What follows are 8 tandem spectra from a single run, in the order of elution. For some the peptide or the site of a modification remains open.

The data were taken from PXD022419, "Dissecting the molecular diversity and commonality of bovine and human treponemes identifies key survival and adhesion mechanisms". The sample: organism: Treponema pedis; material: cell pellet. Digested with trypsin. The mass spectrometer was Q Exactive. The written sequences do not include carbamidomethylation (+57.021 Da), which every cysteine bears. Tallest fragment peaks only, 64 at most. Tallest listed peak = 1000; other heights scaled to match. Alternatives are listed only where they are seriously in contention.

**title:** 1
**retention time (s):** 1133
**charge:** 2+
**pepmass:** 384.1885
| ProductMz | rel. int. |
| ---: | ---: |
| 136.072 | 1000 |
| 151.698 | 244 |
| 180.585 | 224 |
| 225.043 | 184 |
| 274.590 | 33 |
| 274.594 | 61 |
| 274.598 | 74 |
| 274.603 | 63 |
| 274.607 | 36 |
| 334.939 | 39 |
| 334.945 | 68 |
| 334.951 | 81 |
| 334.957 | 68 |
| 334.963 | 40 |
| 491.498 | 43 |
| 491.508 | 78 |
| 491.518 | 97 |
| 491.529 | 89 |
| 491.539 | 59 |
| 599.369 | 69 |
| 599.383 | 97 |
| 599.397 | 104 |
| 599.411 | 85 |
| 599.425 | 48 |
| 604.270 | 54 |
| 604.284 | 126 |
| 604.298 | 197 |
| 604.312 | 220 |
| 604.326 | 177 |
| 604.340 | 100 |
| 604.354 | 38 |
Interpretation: YSDAGVR
Chance of being right: 40%
Other contenders: none of these, probability 60%
Labelled peaks:
  604.312 y6

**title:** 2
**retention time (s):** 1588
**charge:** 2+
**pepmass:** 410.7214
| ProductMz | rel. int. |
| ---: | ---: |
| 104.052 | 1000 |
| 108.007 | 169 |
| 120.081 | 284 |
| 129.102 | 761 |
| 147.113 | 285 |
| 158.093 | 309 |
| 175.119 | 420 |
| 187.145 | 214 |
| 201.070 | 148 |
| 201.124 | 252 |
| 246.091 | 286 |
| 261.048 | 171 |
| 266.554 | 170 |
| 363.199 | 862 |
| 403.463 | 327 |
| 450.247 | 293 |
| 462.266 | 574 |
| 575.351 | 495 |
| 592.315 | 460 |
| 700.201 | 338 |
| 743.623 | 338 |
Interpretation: MNLVSTR
Chance of being right: 85%
Other contenders: none of these, probability 15%
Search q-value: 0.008 | From protein: Threonine synthase (TPE_0760, S6A352)
Labelled peaks:
  175.119 y1
  363.199 y3
  462.266 y4
  575.351 y5
  246.091 b2
  158.093 y1-NH3
  104.052 imm M

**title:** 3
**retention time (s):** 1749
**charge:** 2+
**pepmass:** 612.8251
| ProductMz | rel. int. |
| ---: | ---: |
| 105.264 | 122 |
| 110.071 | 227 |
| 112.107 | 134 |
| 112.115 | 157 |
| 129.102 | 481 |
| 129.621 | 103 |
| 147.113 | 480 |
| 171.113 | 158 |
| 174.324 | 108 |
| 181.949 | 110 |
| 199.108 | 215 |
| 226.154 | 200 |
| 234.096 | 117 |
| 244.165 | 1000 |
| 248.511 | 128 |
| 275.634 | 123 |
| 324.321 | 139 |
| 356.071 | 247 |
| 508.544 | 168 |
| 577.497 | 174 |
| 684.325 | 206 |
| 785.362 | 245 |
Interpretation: unidentified

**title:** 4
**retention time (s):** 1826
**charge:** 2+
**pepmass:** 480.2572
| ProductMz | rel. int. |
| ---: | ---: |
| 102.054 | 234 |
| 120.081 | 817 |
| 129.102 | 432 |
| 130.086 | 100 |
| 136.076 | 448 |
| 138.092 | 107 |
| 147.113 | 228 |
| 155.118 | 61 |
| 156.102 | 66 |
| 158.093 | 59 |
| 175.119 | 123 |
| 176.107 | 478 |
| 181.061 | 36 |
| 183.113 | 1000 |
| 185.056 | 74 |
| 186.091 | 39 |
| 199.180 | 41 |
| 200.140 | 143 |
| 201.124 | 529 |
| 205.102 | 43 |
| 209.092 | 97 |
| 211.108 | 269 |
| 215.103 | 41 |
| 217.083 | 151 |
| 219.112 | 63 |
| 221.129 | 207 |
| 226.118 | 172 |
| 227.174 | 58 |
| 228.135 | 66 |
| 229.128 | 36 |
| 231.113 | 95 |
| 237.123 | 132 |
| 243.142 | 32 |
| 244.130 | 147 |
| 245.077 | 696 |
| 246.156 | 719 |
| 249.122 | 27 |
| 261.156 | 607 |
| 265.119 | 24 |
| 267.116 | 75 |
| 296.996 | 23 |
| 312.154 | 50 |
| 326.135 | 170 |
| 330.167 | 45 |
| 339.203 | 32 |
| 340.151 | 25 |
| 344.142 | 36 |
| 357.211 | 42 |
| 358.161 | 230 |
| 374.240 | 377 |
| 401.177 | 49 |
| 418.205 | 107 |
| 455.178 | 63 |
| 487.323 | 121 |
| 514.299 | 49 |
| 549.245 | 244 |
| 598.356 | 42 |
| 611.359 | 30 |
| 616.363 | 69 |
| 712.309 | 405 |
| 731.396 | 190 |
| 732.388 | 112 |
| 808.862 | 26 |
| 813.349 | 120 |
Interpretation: EVDEILNK
Chance of being right: 98%
Other contenders: none
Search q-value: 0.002 | From protein: Serine hydroxymethyltransferase (glyA, S6A353)
Labelled peaks:
  147.113 y1
  261.156 y2
  374.240 y3
  487.323 y4
  616.363 y5
  731.396 y6
  344.142 b3
  129.102 y1-H2O
  130.086 y1-NH3
  244.130 y2-NH3
  357.211 y3-NH3
  598.356 y5-H2O
  211.108 b2-H2O
  326.135 b3-H2O
  455.178 b4-H2O
  102.054 a1
  201.124 a2
  340.151 int(DEI-H2O)
  358.161 int(DEI)

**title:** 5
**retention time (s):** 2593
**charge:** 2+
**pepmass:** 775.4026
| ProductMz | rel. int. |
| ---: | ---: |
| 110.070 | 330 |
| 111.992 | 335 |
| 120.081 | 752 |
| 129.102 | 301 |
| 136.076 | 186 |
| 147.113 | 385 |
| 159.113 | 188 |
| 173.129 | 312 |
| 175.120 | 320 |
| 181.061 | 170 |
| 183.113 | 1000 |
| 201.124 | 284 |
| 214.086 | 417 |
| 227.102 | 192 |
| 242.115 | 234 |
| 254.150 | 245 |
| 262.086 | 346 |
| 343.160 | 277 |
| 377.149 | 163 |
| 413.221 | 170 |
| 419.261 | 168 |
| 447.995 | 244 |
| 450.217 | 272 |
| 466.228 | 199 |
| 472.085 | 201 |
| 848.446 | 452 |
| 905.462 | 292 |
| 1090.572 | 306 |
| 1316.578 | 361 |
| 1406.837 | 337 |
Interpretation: VTASTIEGLDISSEK
Chance of being right: 90%
Other contenders: none
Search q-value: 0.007 | From protein: FecR protein domain-containing protein (TPE_2594, S6A548)
Labelled peaks:
  147.113 y1
  450.217 y4
  848.446 y8
  1090.572 y10
  201.124 b2
  129.102 y1-H2O
  183.113 b2-H2O
  254.150 b3-H2O
  173.129 a2

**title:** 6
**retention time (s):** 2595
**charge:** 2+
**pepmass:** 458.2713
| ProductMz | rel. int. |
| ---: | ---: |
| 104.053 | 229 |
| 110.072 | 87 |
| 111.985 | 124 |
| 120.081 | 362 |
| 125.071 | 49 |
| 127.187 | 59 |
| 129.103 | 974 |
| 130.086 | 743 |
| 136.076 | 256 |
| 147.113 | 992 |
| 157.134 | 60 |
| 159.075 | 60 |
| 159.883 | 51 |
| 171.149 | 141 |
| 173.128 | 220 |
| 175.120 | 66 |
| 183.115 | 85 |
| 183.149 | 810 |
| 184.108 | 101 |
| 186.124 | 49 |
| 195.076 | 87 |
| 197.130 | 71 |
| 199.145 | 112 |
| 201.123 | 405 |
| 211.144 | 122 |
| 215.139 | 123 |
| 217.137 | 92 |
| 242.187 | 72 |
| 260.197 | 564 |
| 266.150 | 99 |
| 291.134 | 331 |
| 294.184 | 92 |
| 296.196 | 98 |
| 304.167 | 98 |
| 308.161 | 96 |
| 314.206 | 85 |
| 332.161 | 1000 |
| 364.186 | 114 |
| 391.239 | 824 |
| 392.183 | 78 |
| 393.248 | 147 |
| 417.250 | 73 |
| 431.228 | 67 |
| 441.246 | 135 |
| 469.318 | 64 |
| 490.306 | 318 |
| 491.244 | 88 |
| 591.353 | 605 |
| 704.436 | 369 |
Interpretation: NPITVMLK
Chance of being right: 98%
Other contenders: none
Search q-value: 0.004 | From protein: Sodium/dicarboxylate symporter (TPE_0759, S5ZT12)
Labelled peaks:
  147.113 y1
  260.197 y2
  391.239 y3
  490.306 y4
  591.353 y5
  704.436 y6
  129.103 y1-H2O
  130.086 y1-NH3
  242.187 y2-H2O
  195.076 b2-NH3
  308.161 b3-NH3
  184.108 a2
  173.128 int(TV-CO)
  183.115 int(TV-H2O)
  183.149 int(PI-CO)
  197.130 int(IT-H2O)
  201.123 int(TV)
  211.144 int(PI)
  215.139 int(IT)
  296.196 int(ITV-H2O)
  314.206 int(ITV)
  332.161 int(TVM)
  104.053 imm M

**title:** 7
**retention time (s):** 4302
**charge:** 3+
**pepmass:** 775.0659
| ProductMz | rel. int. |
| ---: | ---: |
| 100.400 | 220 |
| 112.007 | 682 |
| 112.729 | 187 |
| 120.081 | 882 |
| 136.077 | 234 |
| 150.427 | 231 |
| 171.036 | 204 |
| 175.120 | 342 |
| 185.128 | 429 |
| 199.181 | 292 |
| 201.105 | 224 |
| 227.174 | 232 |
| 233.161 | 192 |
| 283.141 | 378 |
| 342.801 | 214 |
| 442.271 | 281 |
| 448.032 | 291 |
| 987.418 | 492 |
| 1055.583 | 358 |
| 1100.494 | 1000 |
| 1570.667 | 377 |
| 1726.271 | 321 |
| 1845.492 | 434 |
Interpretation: ALSIGLPMVQNVITDTNSMYR
Chance of being right: 90%
Other contenders: none
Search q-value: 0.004 | From protein: Ankyrin repeat-containing protein (TPE_0240, S6A2J8)
Labelled peaks:
  175.120 y1
  987.418 y8
  1100.494 y9
  185.128 b2
  442.271 b5
  136.077 imm Y

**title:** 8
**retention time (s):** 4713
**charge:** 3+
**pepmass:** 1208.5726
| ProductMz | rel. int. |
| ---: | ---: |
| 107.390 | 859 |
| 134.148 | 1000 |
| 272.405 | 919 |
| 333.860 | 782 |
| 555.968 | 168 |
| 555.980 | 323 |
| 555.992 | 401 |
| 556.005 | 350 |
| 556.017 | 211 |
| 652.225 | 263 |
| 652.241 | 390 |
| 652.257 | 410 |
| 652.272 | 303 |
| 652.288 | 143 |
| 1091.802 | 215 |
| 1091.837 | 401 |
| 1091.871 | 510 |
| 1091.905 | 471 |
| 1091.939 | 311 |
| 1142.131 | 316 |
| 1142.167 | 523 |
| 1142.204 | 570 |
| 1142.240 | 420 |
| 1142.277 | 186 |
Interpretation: none found